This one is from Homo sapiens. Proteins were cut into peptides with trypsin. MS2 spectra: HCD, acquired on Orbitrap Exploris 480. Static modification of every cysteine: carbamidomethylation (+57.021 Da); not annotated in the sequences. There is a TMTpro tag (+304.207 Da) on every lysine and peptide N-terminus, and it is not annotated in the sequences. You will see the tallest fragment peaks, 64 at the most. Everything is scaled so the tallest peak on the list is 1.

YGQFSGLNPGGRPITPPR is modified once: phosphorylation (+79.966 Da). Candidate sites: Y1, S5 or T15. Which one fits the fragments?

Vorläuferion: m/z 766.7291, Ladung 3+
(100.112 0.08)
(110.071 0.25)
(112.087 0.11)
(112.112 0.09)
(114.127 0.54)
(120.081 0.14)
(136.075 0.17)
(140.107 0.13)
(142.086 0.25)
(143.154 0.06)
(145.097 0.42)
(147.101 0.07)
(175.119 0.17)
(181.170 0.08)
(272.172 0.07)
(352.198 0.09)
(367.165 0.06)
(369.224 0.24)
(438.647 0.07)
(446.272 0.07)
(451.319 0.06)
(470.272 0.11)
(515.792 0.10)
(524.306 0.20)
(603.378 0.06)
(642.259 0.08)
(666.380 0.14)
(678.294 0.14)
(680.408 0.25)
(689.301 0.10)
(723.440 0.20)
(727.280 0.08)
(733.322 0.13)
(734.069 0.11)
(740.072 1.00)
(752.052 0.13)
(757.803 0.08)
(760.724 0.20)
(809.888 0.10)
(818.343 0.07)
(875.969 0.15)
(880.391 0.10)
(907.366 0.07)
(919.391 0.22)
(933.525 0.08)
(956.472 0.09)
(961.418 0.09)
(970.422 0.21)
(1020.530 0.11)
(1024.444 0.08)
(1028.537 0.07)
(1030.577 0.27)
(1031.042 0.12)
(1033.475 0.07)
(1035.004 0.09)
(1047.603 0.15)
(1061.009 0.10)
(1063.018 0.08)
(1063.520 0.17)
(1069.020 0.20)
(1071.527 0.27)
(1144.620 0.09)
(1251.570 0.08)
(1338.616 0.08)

The residue carrying it is Y1: Y(ph)GQFSGLNPGGRPITPPR. Ion(s) b3+ at 733.322, y17++ at 875.969 and b4+ at 880.391: match for Y1, no match for S5. When tested against y10++ at 524.306, y6+ at 680.408 and y17++ at 875.969, the placement at Y1 holds and the placement at T15 does not.

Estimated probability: 0.99
Peak annotations: 1030.577: y10-NH3+, 680.408: y6+, 369.224: y3+, 760.724: parent-H2O+++, 524.306: y10++, 175.119: y1+, 136.075: Y immonium, 875.969: y17++, 1047.603: y10+, 666.380: y13++, 120.081: F immonium, 733.322: b3+, 734.069: parent-H3PO4+++, 470.272: y4+, 112.087: R-NH3 immonium, 880.391: b4+, 809.888: b12++, 515.792: y10-NH3++, 1144.620: y11-NH3+, 352.198: y3-NH3+, 956.472: b15-H2O++, 1024.444: b6+, 933.525: y9-NH3+, 1251.570: b8+, 272.172: y2+